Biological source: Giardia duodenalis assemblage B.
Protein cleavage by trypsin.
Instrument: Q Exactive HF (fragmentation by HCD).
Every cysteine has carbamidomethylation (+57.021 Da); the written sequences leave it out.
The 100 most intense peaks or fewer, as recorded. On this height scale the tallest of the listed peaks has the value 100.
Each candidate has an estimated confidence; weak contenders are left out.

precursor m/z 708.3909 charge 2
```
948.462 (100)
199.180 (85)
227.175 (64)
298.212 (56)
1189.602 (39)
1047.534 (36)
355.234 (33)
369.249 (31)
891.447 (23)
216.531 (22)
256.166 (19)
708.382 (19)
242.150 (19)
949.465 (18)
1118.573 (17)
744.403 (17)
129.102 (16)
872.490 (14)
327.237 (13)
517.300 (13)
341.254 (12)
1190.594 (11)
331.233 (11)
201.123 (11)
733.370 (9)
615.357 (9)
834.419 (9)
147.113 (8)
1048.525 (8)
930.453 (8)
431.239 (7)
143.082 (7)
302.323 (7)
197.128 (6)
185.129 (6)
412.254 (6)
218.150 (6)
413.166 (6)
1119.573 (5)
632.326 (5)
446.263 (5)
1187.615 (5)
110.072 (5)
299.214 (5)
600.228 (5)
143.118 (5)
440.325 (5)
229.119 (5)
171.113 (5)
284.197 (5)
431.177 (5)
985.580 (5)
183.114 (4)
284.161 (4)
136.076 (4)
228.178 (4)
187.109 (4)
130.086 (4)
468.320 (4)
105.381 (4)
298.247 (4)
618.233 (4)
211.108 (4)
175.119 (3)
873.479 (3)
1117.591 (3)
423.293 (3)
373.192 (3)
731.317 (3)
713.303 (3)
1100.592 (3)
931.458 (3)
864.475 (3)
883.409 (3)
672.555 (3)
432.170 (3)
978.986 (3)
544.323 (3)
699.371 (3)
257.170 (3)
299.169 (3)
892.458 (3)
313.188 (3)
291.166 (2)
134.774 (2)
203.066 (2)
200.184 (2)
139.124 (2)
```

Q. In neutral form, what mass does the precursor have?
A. Neutral mass: 1414.767 Da; formula: (m/z − 1.00728) × 2.

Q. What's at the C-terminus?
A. Lysine, written K.

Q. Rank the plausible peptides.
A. IIAAVGGTTDADLAK
Confidence: 0.99

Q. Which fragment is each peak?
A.
147.113  y1
218.150  y2
331.233  y3
446.263  y4
517.300  y5
632.326  y6
733.370  y7
834.419  y8
891.447  y9
948.462  y10
1047.534  y11
1118.573  y12
1189.602  y13
227.175  b2
298.212  b3
369.249  b4
468.320  b5
129.102  y1-H2O
130.086  y1-NH3
201.123  y2-NH3
930.453  y10-H2O
199.180  a2
341.254  a4
440.325  a5
143.082  int. AA
143.118  int. AV-CO
171.113  int. AV
185.129  int. IA
229.119  int. DL
242.150  int. AAV
256.166  int. IAA
299.169  int. AAVG
355.234  int. IAAV
200.184  a2 13C
228.178  b2 13C
257.170  int. IAA 13C
299.214  b3 13C
892.458  y9 13C
931.458  y10-H2O 13C
949.465  y10 13C
1119.573  y12 13C

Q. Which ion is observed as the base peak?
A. The ion at m/z 948.462 is y10, corresponding to the last 10 residues (GGTTDADLAK), charge 1+.